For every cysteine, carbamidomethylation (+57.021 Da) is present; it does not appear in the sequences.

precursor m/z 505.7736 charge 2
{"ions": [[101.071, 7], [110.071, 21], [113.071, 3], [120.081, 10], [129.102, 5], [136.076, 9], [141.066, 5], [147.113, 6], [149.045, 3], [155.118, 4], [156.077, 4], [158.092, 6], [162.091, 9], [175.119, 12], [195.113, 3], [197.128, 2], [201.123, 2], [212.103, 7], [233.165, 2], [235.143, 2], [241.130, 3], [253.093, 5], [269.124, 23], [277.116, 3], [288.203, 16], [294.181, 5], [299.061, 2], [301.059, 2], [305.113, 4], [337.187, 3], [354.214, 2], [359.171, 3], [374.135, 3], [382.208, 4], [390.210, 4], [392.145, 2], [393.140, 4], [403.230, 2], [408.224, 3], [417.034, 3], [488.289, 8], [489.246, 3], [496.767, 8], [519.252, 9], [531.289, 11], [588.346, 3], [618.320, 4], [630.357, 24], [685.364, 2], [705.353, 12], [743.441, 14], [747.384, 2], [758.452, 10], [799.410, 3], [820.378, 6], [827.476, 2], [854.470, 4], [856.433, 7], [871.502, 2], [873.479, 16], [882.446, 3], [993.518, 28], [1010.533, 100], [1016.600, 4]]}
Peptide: HDKNIDIR
Probability correct: 0.99
Other candidates: none found
Modified residues: none
Elemental formula: C42H71N15O14
Calculated monoisotopic mass: 1009.5305 Da
Precursor error: +2.1 ppm
Cleavages seen: 6 of 7
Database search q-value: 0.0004
Neutral mass: 1009.533 Da
Peak labels: 110.071 -> imm(H), 158.092 -> y1-NH3+, 175.119 -> y1+, 253.093 -> b2+, 288.203 -> y2+, 403.230 -> y3+, 496.767 -> precursor-H2O++, 630.357 -> y5+, 758.452 -> y6+, 873.479 -> y7+, 1010.533 -> precursor+

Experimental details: Organism: Nicotiana benthamiana. Sample details: material: leaf nuclear fractions and isolated Cajal bodies; extract: fluorescence-activated sorted nuclei and particles, crosslink reversed; method: label-free, Orbitrap Exploris 480, top20 HCD; pooled peak list. The peptides come from proteins digested with trypsin. Peaks come from MaxQuant's processed lists, in which most multiply charged fragments are given as 1+.